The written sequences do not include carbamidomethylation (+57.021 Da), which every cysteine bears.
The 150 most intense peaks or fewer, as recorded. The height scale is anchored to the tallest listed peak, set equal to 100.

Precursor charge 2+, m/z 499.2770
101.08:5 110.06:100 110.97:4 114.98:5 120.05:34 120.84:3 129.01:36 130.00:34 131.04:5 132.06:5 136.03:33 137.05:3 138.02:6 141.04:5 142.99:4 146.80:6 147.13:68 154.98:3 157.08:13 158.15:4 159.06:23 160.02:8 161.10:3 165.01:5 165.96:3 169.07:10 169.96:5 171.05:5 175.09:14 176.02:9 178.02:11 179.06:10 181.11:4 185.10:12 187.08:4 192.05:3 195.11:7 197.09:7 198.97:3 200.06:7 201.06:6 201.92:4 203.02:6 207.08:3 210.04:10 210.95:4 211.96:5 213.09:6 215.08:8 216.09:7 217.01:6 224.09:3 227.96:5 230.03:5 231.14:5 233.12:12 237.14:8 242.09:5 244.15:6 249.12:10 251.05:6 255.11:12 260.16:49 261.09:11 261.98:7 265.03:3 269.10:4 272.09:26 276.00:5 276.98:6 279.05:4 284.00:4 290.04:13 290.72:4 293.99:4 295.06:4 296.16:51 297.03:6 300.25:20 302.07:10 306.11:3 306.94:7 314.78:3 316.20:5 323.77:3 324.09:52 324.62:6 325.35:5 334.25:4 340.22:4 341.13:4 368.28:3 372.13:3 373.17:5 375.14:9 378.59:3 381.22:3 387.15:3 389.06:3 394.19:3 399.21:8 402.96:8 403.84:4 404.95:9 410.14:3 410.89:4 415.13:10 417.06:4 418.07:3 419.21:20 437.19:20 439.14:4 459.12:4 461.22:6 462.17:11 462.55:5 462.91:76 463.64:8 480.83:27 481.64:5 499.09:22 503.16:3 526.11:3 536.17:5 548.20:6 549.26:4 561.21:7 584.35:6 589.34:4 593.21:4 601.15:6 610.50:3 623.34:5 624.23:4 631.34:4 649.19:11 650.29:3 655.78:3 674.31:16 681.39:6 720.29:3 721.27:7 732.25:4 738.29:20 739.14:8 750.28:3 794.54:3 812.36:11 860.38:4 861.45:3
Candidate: HWLVSDIK
Confidence: 99%
Modifications: none
Formula: C47H72N12O12
Monoisotopic mass: 996.5393 Da
Precursor mass error: +0.2 ppm
Bond coverage: 6 of 7
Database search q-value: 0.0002
Neutral mass: 996.539 Da
Peaks accounted for:
- y1, 147.13
- y2, 260.16
- y3, 375.14
- y4, 462.17
- y6, 674.31
- b2, 324.09
- b3, 437.19
- b4, 536.17
- b5, 623.34
- b6, 738.29
- y1-H2O, 129.01
- b2-H2O, 306.11
- b3-H2O, 419.21
- b6-H2O, 720.29
- a2, 296.16
- W immonium, 159.06
- b6 M+1, 739.14

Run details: Cleaved with trypsin. Which fragmentation method? HCD. Fragment masses are of low resolution, good to about 0.5 m/z.